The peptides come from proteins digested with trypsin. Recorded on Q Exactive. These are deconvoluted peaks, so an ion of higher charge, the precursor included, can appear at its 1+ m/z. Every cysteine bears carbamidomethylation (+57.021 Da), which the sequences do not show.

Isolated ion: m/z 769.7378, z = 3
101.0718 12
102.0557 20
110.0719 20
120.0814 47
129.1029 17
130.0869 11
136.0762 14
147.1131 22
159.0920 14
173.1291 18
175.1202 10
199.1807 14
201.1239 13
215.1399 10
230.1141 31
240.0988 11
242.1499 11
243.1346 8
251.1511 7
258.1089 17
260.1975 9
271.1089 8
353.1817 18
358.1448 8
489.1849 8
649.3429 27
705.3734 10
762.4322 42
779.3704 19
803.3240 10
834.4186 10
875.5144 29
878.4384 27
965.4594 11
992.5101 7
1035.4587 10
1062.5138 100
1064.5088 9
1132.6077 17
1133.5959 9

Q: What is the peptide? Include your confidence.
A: LHLGNNLLQELPMEMWQLK
Match confidence: 99%
Other possibilities: none in contention

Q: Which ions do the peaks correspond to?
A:
- y1+, 147.1131
- y2+, 260.1975
- y5+, 705.3734
- y6+, 834.4186
- y7+, 965.4594
- y8+, 1062.5138
- b2+, 251.1511
- b6+, 649.3429
- b7+, 762.4322
- b8+, 875.5144
- b10+, 1132.6077
- y1-H2O+, 129.1029
- y1-NH3+, 130.0869
- y14-NH3++, 878.4384
- EL-CO internal, 215.1399
- QE-CO internal, 230.1141
- QE-H2O internal, 240.0988
- LQ internal, 242.1499
- EL internal, 243.1346
- QE internal, 258.1089
- PME internal, 358.1448
- PMEM internal, 489.1849
- PMEMWQ internal, 803.3240
- Q immonium, 101.0718
- E immonium, 102.0557
- H immonium, 110.0719
- W immonium, 159.0920

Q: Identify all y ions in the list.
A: y1, y2, y5, y6, y7 and y8.